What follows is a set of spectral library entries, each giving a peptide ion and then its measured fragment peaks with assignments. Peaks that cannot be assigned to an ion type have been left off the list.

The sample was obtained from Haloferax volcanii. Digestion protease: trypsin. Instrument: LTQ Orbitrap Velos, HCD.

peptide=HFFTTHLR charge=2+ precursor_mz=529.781
110.0711 100 H immonium
112.0863 1 R-NH3 immonium
120.0806 10 F immonium
158.0921 4 y(1)-NH3
175.1188 21 y(1)
211.1185 1 int. TH-CO
223.1550 1 int. HL-CO
239.1140 3 int. TH
251.1501 3 int. HL
257.1396 30 a(2)
267.1498 2 int. FF-CO
271.1761 7 y(2)-NH3
285.1344 14 b(2)
288.2036 4 y(2)
295.1425 1 int. FF
340.1605 2 int. TTH
352.1957 2 int. THL
408.2339 8 y(3)-NH3
414.1905 4 b(3)-H2O
425.2627 3 y(3)
487.2276 3 int. FTTH
509.2805 3 y(4)-NH3
526.3093 3 y(4)
606.3057 2 a(5)
610.3307 1 y(5)-NH3
627.3566 9 y(5)
634.2980 2 b(5)
756.4139 2 y(6)-H2O
757.4013 4 y(6)-NH3
774.4251 25 y(6)
903.4885 1 y(7)-H2O
904.4689 4 y(7)-NH3
921.4938 21 y(7)
ID confidence: 0.99

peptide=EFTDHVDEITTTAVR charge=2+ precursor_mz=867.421
110.0711 62 H immonium
120.0806 8 F immonium
175.1187 26 y(1)
209.1404 14 int. HV-CO
217.0821 3 int. TD
225.0983 9 int. DH-CO
237.1355 7 int. HV
249.1231 33 a(2)
253.0928 20 int. DH
257.1617 7 y(2)-NH3
259.1083 5 b(2)-H2O
274.1895 4 y(2)
277.1186 10 b(2)
328.1984 3 y(3)-NH3
336.1316 5 int. TDH-H2O
345.2250 6 y(3)
352.1607 7 int. DHV
354.1410 14 int. TDH
360.1559 6 b(3)-H2O
446.2772 6 y(4)
453.2107 4 int. TDHV
530.2867 3 y(5)-NH3
547.3165 7 y(5)
602.2581 23 a(5)
612.2405 14 b(5)-H2O
621.3218 8 y(11)^2
630.2516 17 b(5)
648.3691 22 y(6)
761.4518 22 y(7)
826.3323 5 b(7)-H2O
890.4965 33 y(8)
955.3811 4 b(8)-H2O
973.3911 6 b(8)
987.5051 5 y(9)-H2O
1005.5202 100 y(9)
1086.5962 4 y(10)-H2O
1104.5894 62 y(10)
1169.5265 4 b(10)-H2O
1241.6433 18 y(11)
1356.6836 9 y(12)
1457.7158 5 y(13)
ID confidence: 0.99

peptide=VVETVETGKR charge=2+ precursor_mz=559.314
102.0548 3 E immonium
158.0922 2 y(1)-NH3
171.1493 91 a(2)
173.1287 6 int. TV-CO
175.1190 25 y(1)
183.1130 1 int. TV-H2O
186.1236 4 int. GK
199.1442 33 b(2)
201.1237 12 int. TV
203.1023 3 int. ET-CO
213.0866 6 int. ET-H2O
229.1186 13 int. VE
231.0972 4 int. ET
286.1885 3 y(2)-NH3
286.6631 1 y(5)-H2O^2
287.1711 2 int. TGK
312.1551 9 int. VET-H2O
328.1871 5 b(3)
330.1660 6 int. VET
343.2090 5 y(3)-NH3
360.2355 8 y(3)
395.7244 3 y(7)^2
411.2260 5 b(4)-H2O
429.2338 2 b(4)
444.2570 8 y(4)-NH3
451.2418 4 y(8)-H2O^2
460.2444 2 y(8)^2
461.2831 28 y(4)
572.3141 5 y(5)-H2O
573.3017 5 y(5)-NH3
590.3261 41 y(5)
672.3674 2 y(6)-NH3
689.3956 29 y(6)
773.4182 3 y(7)-NH3
790.4420 53 y(7)
901.4764 21 y(8)-H2O
919.4843 100 y(8)
1018.5541 16 y(9)
ID confidence: 0.99